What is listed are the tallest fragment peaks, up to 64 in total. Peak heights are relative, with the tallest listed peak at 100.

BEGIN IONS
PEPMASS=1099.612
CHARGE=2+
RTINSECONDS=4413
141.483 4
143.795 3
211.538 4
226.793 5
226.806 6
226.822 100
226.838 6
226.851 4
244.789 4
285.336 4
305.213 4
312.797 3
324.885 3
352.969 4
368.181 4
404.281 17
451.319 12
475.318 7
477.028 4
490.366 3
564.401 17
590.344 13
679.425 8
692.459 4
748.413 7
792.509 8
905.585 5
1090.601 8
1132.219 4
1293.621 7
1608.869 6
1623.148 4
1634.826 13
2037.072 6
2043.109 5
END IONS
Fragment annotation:
y1 +K(+304.21)	451.319
y2 +L	564.401
y3 +D	679.425
y4 +L	792.509
y13	1608.869
b1 +(+304.21)-V	404.281
b2 +A	475.318
b3 +D	590.344
b5 +GT	748.413
b11	1293.621
p-H2O(2+)	1090.601
whole tag	305.213
ID: (+304.21)-VADGTTGGSNELLDLK(+304.21)
Certainty: 99%
Formula: C82[13C]14H162N20[15N]4O33
Calculated mass: 2197.2087 Da
Matched intensity: 36%
Species: Bdellovibrio bacteriovorus
Neutral mass: 2197.209 Da

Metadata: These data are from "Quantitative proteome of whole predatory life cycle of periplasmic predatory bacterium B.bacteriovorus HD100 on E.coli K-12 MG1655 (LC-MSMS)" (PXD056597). The biological source of the sample is Bdellovibrio bacteriovorus HD100. Experimental condition: strain: HD100 and K-12 MG1655; material: cell pellet; genotype: wild type; medium: Ca/HEPES buffer. Enzymatic digestion was performed using trypsin. Source instrument: Orbitrap Fusion Lumos.